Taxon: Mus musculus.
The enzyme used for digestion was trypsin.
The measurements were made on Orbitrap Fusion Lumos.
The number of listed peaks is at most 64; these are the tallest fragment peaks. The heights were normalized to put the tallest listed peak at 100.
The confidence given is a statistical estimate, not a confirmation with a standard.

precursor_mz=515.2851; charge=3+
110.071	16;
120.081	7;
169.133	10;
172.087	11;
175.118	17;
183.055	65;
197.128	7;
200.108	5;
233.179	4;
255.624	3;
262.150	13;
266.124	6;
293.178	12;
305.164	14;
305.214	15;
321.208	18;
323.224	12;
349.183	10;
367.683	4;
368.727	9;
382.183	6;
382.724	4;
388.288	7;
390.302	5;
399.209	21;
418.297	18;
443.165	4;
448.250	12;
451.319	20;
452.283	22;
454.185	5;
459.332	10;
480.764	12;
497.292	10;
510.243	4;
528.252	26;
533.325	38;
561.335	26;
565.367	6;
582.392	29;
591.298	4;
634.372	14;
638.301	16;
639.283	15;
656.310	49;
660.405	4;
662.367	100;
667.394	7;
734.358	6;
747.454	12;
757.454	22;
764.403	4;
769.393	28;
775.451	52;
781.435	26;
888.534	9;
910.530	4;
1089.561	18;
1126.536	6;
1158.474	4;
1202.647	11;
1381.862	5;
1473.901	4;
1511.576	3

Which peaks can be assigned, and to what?
b3	662.367
b4	775.451
y5	656.310
b2	533.325
y6	769.393
y4	528.252
y3	399.209
b1	418.297
y1	175.118
y5-H2O	638.301
immonium H	110.071
y5-NH3	639.283
whole tag	305.214
a3	634.372
y2	262.150
a4	747.454
b5	888.534
y9	1126.536
y3-NH3	382.183
a1	390.302
y3^2	200.108
y4-H2O	510.243
y4-H2O^2	255.624

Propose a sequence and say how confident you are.
[TMTpro]-LN[Deamidated]ELLQEHSR 99%

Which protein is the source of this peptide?
Solute carrier family 12 member 1 (Slc12a1, P55014), residues 1035 to 1044.

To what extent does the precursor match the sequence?
+0.5 ppm, based on a calculated m/z of 515.2848.

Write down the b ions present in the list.
b1, b2, b3, b4 and b5.